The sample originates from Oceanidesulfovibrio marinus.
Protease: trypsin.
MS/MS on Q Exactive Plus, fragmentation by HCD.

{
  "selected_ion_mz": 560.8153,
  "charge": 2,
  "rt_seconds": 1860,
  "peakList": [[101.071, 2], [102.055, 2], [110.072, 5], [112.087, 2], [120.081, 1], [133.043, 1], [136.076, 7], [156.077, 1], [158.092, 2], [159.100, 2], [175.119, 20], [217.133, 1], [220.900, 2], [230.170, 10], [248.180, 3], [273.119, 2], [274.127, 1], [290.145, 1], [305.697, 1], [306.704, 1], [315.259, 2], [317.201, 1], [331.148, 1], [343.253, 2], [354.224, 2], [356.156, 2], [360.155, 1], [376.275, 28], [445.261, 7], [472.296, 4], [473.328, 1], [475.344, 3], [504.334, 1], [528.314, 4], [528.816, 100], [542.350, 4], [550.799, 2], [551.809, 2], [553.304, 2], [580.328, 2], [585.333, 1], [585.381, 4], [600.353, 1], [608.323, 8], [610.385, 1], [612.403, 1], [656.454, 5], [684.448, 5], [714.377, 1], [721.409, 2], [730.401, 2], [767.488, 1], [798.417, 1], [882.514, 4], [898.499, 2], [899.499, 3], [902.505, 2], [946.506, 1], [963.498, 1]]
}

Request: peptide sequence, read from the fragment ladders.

Precursor neutral mass is 1119.616 Da (m/z 560.8153, charge state 2+).

b ladder from the N-terminus, baseline proton = 1.007:
b1 343.253: +342.246 = L/I with the terminal +229.16
b2 472.296: +129.043 = E
b3 585.381: +113.085 = L/I
b4 684.448: +99.067 = V
b6 946.506: +262.058 = a mass that would fit D + M(+15.99)
Going from the last b ion to the whole peptide (MH+ minus water): 156.11 = R

What the steps support is (+229.16)-LELV(262.058 Da)R; they leave the rest open. L = Leu or Ile.

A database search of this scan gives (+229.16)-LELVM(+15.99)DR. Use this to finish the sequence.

The gap of 262.058 is M(+15.99)D, calculated 262.062.
Its calculated mass is 1119.616 Da, and the precursor gives 1119.616.

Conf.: confident, 99%
Interpreted peaks: 102.055 -> imm(E), 112.087 -> imm(R-NH3), 158.092 -> y1-NH3, 175.119 -> y1, 230.170 -> tag ion, 273.119 -> y2-NH3, 290.145 -> y2, 315.259 -> a1, 343.253 -> b1, 472.296 -> b2, 528.816 -> precursor-CH4SO^2+, 551.809 -> precursor-H2O^2+, 585.333 -> y5-CH4SO, 585.381 -> b3, 656.454 -> a4, 684.448 -> b4, 714.377 -> y6-CH4SO, 767.488 -> b5-CH4SO, 882.514 -> b6-CH4SO, 946.506 -> b6